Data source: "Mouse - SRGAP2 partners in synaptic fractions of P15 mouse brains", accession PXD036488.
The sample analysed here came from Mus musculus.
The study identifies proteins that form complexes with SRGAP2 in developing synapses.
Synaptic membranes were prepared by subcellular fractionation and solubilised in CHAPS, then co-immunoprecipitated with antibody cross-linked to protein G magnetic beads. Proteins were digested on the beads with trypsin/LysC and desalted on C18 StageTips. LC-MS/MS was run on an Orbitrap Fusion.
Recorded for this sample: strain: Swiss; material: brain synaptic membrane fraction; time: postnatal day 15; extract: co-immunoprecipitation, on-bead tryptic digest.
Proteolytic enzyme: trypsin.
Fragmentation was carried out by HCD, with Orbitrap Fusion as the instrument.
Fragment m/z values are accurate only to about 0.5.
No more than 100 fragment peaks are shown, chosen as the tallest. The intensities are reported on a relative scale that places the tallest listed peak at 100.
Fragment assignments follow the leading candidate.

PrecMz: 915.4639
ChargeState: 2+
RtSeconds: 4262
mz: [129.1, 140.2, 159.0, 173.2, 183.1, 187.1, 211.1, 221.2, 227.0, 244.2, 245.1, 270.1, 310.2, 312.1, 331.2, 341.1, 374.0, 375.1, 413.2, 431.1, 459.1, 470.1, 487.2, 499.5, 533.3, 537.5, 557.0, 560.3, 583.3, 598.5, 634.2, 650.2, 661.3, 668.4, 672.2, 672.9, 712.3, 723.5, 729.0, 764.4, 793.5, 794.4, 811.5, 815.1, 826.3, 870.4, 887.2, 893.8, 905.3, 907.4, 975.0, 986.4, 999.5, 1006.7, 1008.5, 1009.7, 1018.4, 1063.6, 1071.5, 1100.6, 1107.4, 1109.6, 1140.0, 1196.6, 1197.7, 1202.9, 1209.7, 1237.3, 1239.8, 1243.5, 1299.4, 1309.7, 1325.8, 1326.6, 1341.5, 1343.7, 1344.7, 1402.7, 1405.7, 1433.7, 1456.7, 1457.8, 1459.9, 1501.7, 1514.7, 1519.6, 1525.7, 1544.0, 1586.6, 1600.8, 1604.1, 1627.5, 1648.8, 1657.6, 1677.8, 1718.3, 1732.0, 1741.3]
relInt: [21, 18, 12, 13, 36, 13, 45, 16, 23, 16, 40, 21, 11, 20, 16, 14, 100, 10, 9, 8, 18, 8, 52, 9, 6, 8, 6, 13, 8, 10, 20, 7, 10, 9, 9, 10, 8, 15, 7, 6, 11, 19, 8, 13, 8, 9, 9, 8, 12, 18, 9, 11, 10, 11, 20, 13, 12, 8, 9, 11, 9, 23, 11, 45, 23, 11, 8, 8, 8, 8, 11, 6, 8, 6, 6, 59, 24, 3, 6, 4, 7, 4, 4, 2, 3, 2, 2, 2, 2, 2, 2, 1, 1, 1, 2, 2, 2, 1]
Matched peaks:
b3: 374.0
y12: 1343.7
b4: 487.2
y11: 1196.6
b2: 245.1
y12 isotope: 1344.7
y11 isotope: 1197.7
y10: 1109.6
b2-18: 227.0
y1-18: 129.1
y9: 1008.5
b5: 634.2
y7: 794.4
a4 or y4: 459.1
y8: 907.4
y3: 331.2
y2: 244.2
y6: 723.5
y5: 560.3
b8-18: 905.3
b9-18: 1018.4
y14^2: 793.5
b3 isotope: 375.1
b10: 1107.4
y12-18: 1325.8
y13^2: 729.0
y13: 1456.7
y13 isotope: 1457.8
b14: 1586.6
Top hit: (ac)-SDEIFSTTLAYTKSPK, high
Error: +2.1 ppm
Share of listed intensity explained: 52%
Protein match: Microtubule-associated protein 9 (Map9, Q3TRR0)
Organism: Mus musculus
Residues the ladder does not order: S1-D2, T12-K13, P15-K16